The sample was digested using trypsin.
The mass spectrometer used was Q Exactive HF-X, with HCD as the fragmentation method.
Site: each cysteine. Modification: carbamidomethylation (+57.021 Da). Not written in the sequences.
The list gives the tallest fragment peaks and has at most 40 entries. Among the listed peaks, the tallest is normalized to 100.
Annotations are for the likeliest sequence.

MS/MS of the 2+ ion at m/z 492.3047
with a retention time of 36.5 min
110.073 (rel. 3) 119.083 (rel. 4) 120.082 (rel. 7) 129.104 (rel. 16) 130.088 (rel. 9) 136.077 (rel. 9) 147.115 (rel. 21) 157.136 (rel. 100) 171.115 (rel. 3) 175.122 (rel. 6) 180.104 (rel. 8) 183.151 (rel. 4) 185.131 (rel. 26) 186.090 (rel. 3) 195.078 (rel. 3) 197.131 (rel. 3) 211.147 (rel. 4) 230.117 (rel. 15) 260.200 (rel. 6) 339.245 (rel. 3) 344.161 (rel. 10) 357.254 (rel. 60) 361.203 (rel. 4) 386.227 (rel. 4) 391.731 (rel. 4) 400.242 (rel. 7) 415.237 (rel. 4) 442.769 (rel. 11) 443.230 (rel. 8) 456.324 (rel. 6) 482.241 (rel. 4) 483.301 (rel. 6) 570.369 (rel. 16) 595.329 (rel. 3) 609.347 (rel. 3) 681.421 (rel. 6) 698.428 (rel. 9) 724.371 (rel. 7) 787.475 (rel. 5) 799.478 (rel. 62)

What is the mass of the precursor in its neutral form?
982.595 Da = 2 × (m/z − 1.00728).

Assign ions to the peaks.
{"157.136": "a2", "799.478": "y7", "357.254": "y3", "185.131": "b2", "147.115": "y1", "129.104": "y1-H2O", "570.369": "y5", "230.117": "TQ internal", "344.161": "TQN internal", "698.428": "y6", "130.088": "y1-NH3", "443.230": "TQNV internal", "400.242": "y7^2", "483.301": "p-H2O^2", "456.324": "y4", "260.200": "y2", "211.147": "PL internal", "183.151": "PL-CO internal", "391.731": "y7-NH3^2", "609.347": "b6-H2O", "197.131": "VP internal", "339.245": "y3-H2O"}

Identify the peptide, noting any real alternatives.
AITQNVPLK (prob. 0.99)

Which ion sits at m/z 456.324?
mz=456.324; ion=y4; description=the last 4 residues (VPLK), charge 1+

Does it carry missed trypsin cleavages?
No, none.

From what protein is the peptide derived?
Amino acid ABC transporter substrate-binding protein/permease (MX635_01295, A0A5F0MVD8, Carnobacterium divergens), residues 199 to 207; it is shared, with other genes numbering 1.